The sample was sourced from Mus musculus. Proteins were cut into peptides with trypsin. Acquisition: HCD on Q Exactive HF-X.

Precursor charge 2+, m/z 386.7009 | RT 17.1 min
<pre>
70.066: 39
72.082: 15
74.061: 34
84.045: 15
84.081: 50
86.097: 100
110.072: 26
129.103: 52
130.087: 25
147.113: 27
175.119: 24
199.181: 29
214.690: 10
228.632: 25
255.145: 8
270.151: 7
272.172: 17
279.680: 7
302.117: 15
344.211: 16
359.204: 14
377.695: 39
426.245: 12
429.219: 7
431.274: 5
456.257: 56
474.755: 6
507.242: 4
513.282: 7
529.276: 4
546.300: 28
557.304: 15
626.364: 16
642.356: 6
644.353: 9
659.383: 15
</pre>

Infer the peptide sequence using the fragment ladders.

The precursor ion at m/z 386.7009 carries charge 2+, so its neutral mass is 771.387 Da.

y series (read from the C-terminus; start 19.018, water plus a proton):
y1 175.119: +156.101 = R
y2 272.172: +97.053 = P
y3 359.204: +87.032 = S
y4 456.257: +97.053 = P
y5 557.304: +101.047 = T
Beyond the last y ion, up to the whole peptide (MH+): 215.09 = a gap that could be N + T, or Q + S

Combined: [215.09 Da]TPSPR. These steps give only the mass of each gap.

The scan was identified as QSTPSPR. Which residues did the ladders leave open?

- QS: calculated 215.091, observed 215.09
Total: 771.388 Da calculated, 771.387 Da from the precursor.

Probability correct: 99%
Marked peaks: 70.066 -> immonium P, 74.061 -> immonium T, 84.045 -> immonium Q-NH3, 175.119 -> y1, 228.632 -> y4 2+, 255.145 -> y2-NH3, 270.151 -> y5-H2O 2+, 272.172 -> y2, 359.204 -> y3, 377.695 -> precursor-H2O 2+, 456.257 -> y4, 557.304 -> y5